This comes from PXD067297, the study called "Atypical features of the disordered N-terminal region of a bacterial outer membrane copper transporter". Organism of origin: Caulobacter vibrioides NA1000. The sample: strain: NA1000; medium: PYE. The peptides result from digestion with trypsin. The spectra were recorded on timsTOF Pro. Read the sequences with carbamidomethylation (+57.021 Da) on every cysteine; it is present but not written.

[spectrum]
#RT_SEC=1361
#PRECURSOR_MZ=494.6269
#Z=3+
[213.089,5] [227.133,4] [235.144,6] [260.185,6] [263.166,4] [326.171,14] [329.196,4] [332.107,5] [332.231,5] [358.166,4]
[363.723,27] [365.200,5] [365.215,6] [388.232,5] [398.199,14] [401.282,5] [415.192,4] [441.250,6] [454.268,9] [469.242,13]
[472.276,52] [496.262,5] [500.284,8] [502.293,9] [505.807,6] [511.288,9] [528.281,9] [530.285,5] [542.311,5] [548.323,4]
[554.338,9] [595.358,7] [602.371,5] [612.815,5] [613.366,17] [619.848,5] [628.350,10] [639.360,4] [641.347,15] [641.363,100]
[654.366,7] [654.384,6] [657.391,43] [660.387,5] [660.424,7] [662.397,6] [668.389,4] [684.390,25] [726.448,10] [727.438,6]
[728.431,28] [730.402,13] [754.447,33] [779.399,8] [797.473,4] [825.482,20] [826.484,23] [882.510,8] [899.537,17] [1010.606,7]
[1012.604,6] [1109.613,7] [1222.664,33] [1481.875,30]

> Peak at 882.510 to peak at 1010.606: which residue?
That is a gap of 128.096, so it matches lysine (K) (residue mass 128.095).

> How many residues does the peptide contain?
It has 13 residues.

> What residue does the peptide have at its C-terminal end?
Lysine, K.

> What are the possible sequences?
* LLREEIAGKPDLK 0.99

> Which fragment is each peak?
641.363,b_5
472.276,y_4
657.391,y_6
1222.664,b_11
754.447,b_6
1481.875,precursor
728.431,y_7
825.482,b_7
613.366,a_5
326.171,int(PDL)
628.350,y_11^2+
726.448,a_6
454.268,y_4-H2O
528.281,int(LREE)
554.338,b_10^2+
882.510,b_8
1010.606,b_9
505.807,b_9^2+
213.089,int(PD)
619.848,y_11-NH3^2+
415.192,int(REE)
668.389,b_12^2+
329.196,y_6^2+

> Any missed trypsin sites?
Yes; the enzyme missed 1, after R3.